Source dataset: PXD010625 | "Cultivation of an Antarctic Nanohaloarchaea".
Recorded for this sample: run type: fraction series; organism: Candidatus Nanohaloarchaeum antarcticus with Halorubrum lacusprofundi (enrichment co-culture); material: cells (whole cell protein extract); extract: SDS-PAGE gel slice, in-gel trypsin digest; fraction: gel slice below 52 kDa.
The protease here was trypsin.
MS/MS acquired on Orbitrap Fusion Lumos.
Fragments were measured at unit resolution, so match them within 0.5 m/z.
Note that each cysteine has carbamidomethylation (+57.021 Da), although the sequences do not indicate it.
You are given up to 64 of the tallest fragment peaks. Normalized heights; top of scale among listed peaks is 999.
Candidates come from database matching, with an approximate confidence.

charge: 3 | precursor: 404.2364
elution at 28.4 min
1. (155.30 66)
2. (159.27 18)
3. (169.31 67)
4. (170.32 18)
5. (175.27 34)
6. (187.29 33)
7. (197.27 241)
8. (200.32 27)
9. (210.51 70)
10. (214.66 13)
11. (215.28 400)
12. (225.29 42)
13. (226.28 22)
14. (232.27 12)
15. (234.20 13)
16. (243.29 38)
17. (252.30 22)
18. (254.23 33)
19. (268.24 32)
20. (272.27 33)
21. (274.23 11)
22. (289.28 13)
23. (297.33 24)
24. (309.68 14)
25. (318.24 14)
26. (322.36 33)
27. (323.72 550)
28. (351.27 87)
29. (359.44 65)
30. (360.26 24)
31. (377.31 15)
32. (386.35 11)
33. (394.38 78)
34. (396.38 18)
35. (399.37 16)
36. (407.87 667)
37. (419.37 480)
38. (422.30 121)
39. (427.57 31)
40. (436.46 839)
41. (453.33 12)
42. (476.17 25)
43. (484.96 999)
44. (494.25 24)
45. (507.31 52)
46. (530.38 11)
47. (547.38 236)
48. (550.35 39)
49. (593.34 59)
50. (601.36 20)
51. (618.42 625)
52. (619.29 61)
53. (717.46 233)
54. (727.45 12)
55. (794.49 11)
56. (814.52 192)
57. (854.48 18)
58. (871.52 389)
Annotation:
| m/z | ion |
|---|---|
| 175.27 | y1 |
| 419.37 | y3 |
| 547.38 | y4 |
| 618.42 | y5 |
| 717.46 | y6 |
| 359.44 | y6++ |
| 814.52 | y7 |
| 407.87 | y7++ |
| 871.52 | y8 |
| 436.46 | y8++ |
| 484.96 | y9++ |
| 243.29 | b2 |
| 494.25 | b5 |
| 593.34 | b6 |
| 297.33 | b6++ |
| 601.36 | y5-NH3 |
| 215.28 | a2 |
| 323.72 | y9+++ or b7-H2O++ |
| 619.29 | y5 M+1 |
Shortlist: {"ELPGPVAKPFR": 0.99}
PTMs: none | Formula: C57H91N15O14 | Precursor error: +0.3 ppm | Intensity explained: 81% | Cleavages seen: 8 of 10 | Order not shown by the fragments: E1-L2, P9-F10